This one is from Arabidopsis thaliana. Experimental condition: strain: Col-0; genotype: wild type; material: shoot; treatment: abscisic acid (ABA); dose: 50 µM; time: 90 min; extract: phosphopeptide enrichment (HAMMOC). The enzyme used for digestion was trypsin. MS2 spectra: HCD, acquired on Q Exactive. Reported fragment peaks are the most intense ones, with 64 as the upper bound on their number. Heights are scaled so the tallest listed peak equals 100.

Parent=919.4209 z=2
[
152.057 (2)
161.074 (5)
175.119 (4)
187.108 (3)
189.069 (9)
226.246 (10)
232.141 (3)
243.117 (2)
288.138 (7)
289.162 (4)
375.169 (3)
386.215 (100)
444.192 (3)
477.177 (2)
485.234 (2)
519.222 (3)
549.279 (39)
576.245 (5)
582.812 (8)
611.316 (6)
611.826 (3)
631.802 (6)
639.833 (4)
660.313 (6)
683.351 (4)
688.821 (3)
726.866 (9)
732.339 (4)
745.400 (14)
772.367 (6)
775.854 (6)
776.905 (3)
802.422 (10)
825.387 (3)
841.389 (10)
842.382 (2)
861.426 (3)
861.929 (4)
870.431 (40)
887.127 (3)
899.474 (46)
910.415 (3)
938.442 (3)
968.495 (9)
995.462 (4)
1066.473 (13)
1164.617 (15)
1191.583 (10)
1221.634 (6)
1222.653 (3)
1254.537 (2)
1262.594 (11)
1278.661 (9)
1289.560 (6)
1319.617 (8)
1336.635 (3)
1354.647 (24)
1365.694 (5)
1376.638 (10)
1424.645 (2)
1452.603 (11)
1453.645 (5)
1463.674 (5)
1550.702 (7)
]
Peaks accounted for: y1 +R at 175.119; y2 +G at 232.141; y3 +G at 289.162; y4 +P at 386.215; y5 +Y at 549.279; y7 +PV at 745.400; y8 +G at 802.422; y9 +P at 899.474; y10 +S[+79.9663] at 1066.473; y12 +PV at 1262.594; y12 2+ at 631.802; y13 +G at 1319.617; y13 2+ at 660.313; y14 +G at 1376.638; y14 2+ at 688.821; y15 +S at 1463.674; y15 2+ at 732.339; y16 +S at 1550.702; y16 2+ at 775.854; y17 2+ +V at 825.387; b2 +GM at 189.069; b3 +V at 288.138; b4 +S at 375.169; b6 +SG at 519.222; b7 +G at 576.245; b9 +PV at 772.367; b14 at 1289.560; y10-H3PO4 at 968.495; y12-H3PO4 at 1164.617; y12-H3PO4 2+ at 582.812; y13-H3PO4 at 1221.634; y14-H3PO4 at 1278.661; y14-H3PO4 2+ at 639.833; y15-H3PO4 at 1365.694; y15-H3PO4 2+ at 683.351; y16-H3PO4 2+ at 726.866; b5-H2O at 444.192; b10-H3PO4 at 841.389; b11-H3PO4 at 938.442; b12-H3PO4 at 995.462; b14-H3PO4 at 1191.583; b15-H3PO4 at 1354.647; a2 at 161.074; p-H3PO4 2+ at 870.431; p-H2O 2+ at 910.415; internal VS at 187.108; internal PGPVYP at 611.316
Match: GMVSSGGPVS[+79.9663]PGPVYPGGR
ID confidence: almost certain, 99%
Mods: phosphorylation on S10; Formula: C76H121N22O27PS; Monoisotopic mass: 1836.8230 Da; Matched intensity: 89%; Bonds covered: 15 of 18; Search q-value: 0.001